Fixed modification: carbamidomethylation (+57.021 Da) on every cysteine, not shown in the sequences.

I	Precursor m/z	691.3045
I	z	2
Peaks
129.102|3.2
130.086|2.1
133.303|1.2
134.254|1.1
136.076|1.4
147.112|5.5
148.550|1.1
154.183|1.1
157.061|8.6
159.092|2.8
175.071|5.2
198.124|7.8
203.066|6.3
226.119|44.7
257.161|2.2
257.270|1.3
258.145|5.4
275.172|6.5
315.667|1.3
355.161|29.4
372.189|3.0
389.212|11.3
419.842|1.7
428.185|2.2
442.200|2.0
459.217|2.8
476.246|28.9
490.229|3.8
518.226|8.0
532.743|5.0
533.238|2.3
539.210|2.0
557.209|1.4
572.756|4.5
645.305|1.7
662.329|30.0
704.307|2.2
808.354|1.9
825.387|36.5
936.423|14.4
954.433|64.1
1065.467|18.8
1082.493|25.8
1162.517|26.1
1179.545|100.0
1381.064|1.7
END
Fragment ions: 147.112 = y1 +K; 275.172 = y2 +Q; 389.212 = y3 +N; 476.246 = y4 +S; 662.329 = y5 +W; 825.387 = y6 +Y; 954.433 = y7 +E; 1082.493 = y8 +Q; 1179.545 = y9 +P; 203.066 = b2 +SD; 428.185 = b4 +PQ; 129.102 = y1-18; 130.086 = y1-17; 257.161 = y2-18; 258.145 = y2-17; 372.189 = y3-17; 459.217 = y4-17; 645.305 = y5-17; 808.354 = y6-17; 936.423 = y7-18; 1065.467 = y8-17; 532.743 = y8-18(2+); 533.238 = y8-17(2+); 1162.517 = y9-17; 539.210 = b5-18; 175.071 = a2; 198.124 = internal PQ-28; 226.119 = internal PQ; 355.161 = internal PQE; 518.226 = internal PQEY; 704.307 = internal PQEYW; 136.076 = imm. Y; 159.092 = imm. W
Candidate sequences: {"SDPQEYWSNQK": 0.99}
Mods: none; Molecular formula: C60H84N16O22; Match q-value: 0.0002; Precursor neutral mass: 1380.594 Da

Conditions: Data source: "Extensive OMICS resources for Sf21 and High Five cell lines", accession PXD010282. Species in the dataset: Spodoptera frugiperda and Trichoplusia ni. Sample details: strain: High Five; material: cells; extract: tryptic peptides, high pH reversed-phase prefractionated; method: MaxQuant Andromeda peak list, HCD FTMS. The proteins were cleaved with trypsin. Peaks come from MaxQuant's processed lists, in which most multiply charged fragments are given as 1+.